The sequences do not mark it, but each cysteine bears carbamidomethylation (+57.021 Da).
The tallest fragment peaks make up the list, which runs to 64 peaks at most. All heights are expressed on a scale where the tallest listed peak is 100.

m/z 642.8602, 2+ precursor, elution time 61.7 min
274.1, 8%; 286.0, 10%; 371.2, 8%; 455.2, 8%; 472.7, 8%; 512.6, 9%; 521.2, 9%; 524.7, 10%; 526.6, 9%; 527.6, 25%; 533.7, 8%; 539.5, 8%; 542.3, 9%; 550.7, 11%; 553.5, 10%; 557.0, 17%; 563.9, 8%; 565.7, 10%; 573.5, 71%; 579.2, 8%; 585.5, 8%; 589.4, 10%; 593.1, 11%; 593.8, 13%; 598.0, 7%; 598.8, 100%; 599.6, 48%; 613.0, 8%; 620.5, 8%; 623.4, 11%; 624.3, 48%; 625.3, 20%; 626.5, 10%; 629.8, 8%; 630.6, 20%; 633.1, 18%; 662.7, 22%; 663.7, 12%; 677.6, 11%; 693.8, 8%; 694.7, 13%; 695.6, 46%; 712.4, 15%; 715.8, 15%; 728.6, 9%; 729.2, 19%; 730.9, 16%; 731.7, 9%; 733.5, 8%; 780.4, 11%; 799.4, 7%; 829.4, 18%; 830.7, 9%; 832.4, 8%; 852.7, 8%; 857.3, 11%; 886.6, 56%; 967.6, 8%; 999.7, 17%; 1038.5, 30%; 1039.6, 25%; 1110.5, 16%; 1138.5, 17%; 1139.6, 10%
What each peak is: 274.1: y2+; 573.5: y5+; 829.4: y8+; 886.6: y9+; 999.7: y10+; 557.0: y11++; 712.4: b8+; 1110.5: b12+; 623.4: b7-H2O+; 694.7: b8-H2O+
Match: TALLGNAAPMAVR [very strong]
Matched intensity: 23%
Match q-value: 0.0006
Stretches of unproven order: T1-A2, N6-A8, P9-A11

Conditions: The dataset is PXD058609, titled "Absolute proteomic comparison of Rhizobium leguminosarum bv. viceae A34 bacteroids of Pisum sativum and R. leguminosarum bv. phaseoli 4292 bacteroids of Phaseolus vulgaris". Bacteroid proteomes of near isogenic Rhizobium leguminosarum strains were compared between pea nodules (bv. viciae A34) and common bean nodules (bv. phaseoli 4292). Absolute protein abundance was measured with a Hi3 spike-in standard, using three biological replicates each run three times. Recorded for this sample: material: root nodule bacteroids. The protein sample was treated with trypsin for digestion. Recorded with CID fragmentation (instrument: LTQ Orbitrap). Low-resolution MS/MS; allow 0.5 m/z on fragment masses.